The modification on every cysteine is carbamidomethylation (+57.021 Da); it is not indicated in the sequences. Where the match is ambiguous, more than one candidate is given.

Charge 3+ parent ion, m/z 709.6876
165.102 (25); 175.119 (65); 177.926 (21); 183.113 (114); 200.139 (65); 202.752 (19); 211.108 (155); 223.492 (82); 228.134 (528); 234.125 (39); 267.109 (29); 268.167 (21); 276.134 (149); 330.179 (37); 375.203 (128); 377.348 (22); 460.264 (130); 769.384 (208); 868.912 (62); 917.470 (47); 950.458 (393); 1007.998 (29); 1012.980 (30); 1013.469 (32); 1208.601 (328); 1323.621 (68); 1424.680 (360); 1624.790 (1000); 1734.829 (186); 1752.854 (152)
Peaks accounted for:
| m/z | ion |
|---|---|
| 1624.790 | y14 |
| 228.134 | b2 |
| 950.458 | y16 2+ |
| 1424.680 | y12 |
| 1208.601 | y10 |
| 769.384 | y13 2+ |
| 1734.829 | y15-H2O |
| 211.108 | b2-NH3 |
| 1752.854 | y15 |
| 276.134 | int(FQ) |
| 460.264 | y3 |
| 375.203 | b3 |
| 1323.621 | y11 |
| 175.119 | y1 |
| 200.139 | a2 |
Best match: LNFQSLTDTFQSLGDRER
Assignment confidence: 0.99
Lower-ranked matches: n/a
Modifications: none; Formula: C91H143N27O32; Theoretical neutral mass: 2126.0392 Da; Precursor error: +0.8 ppm; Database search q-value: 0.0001; Species: Nitrososphaera viennensis; Precursor neutral mass: 2126.041 Da; Order not shown by the fragments: L1-N2, T9-D15, R16-E17

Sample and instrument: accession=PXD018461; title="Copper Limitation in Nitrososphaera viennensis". Taxonomy: Nitrososphaera viennensis EN76. Recorded for this sample: strain: EN76; material: cells; treatment: copper limitation (TETA chelator); time: 13 days; extract: TRIzol protein extract. Proteolysis: trypsin. Spectra from Q Exactive Plus. These are deconvoluted peaks, so an ion of higher charge, the precursor included, can appear at its 1+ m/z.